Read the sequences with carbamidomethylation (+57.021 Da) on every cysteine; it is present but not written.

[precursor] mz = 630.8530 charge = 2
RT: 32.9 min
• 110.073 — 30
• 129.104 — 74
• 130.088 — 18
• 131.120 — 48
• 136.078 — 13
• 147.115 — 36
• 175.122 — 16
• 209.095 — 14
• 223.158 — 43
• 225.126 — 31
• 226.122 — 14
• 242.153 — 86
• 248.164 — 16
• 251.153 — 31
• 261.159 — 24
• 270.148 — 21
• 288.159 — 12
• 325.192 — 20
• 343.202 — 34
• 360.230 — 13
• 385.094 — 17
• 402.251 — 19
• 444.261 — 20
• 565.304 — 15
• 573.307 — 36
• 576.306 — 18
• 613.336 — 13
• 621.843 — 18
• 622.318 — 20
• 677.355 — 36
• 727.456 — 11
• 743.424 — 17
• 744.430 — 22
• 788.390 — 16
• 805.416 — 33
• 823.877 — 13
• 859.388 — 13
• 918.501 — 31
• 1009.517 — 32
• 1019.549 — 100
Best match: LQTLQTSEVNK 0.99
Modifications: none; Formula: C53H93N15O20; Monoisotopic mass: 1259.6721 Da; Error: +15.3 ppm; Intensity explained: 55%; Bond coverage: 8 of 10; Measured neutral mass: 1259.691 Da; Stretches of unproven order: L1-Q2, S7-E8
Peak assignments:
y9	1019.55
b2	242.15
y1-H2O	129.10
y6	677.36
y1	147.12
b3	343.20
y7	805.42
y8	918.50
b2-NH3	225.13
y2	261.16
b3-H2O	325.19
y1-NH3	130.09
y5	576.31
parent-H2O(2+)	621.84
y7-NH3	788.39
y10-H2O(2+)	565.30
y3	360.23

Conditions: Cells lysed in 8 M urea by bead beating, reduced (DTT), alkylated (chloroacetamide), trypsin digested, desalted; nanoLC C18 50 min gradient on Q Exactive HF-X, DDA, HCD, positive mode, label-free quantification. Conditions of this sample: material: bacterial cells; medium: meat simulation medium; time: exponential growth phase. The sample was digested using trypsin. Instrument used: Q Exactive HF-X. Fragmentation used: HCD.